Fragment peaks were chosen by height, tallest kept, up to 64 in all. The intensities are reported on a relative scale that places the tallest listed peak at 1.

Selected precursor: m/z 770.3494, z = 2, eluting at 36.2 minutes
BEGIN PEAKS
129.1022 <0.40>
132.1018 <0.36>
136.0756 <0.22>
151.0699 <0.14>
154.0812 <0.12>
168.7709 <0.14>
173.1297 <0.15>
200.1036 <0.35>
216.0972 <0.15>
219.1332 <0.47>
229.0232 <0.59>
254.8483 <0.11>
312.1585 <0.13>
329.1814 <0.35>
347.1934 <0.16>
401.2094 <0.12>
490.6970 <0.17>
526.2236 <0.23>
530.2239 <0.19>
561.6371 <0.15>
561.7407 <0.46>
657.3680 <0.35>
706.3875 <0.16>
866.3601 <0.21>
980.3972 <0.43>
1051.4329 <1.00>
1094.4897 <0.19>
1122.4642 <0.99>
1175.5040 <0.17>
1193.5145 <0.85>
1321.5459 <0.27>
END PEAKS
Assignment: KYEGSGEDGGAAAQSL
Posterior probability: 0.90
Chemical formula: C63H98N18O27; Precursor mass error: -0.4 ppm; Matched intensity: 71%; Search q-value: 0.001; Protein match: Fructose-bisphosphate aldolase C (ALDOC, P09972); Residues: 342-357; Taxon: Homo sapiens; Measured neutral mass: 1538.684 Da; Specificity: one end was not made by the enzyme
Annotation:
BEGIN PEAKS
129.1022 <0.40> (?)
132.1018 <0.36> (y1)
136.0756 <0.22> (immonium Y)
151.0699 <0.14> (?)
154.0812 <0.12> (?)
168.7709 <0.14> (?)
173.1297 <0.15> (?)
200.1036 <0.35> (int AQ)
216.0972 <0.15> (int QS)
219.1332 <0.47> (y2)
229.0232 <0.59> (?)
254.8483 <0.11> (?)
312.1585 <0.13> (?)
329.1814 <0.35> (y3-H2O)
347.1934 <0.16> (y3)
401.2094 <0.12> (y4-NH3)
490.6970 <0.17> (b10++)
526.2236 <0.23> (b11++)
530.2239 <0.19> (?)
561.6371 <0.15> (?)
561.7407 <0.46> (b12++)
657.3680 <0.35> (?)
706.3875 <0.16> (?)
866.3601 <0.21> (b8)
980.3972 <0.43> (b10)
1051.4329 <1.00> (b11)
1094.4897 <0.19> (?)
1122.4642 <0.99> (b12)
1175.5040 <0.17> (b13-H2O)
1193.5145 <0.85> (b13)
1321.5459 <0.27> (b14)
END PEAKS

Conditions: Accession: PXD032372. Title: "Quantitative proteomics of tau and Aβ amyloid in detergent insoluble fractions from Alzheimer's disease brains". The material is from Homo sapiens. Sample details: material: frontal cortex; clinical group: Alzheimer's disease. For digestion, Lys-N was used. Mass spectrometer: Orbitrap Eclipse. Fragmentation method: HCD.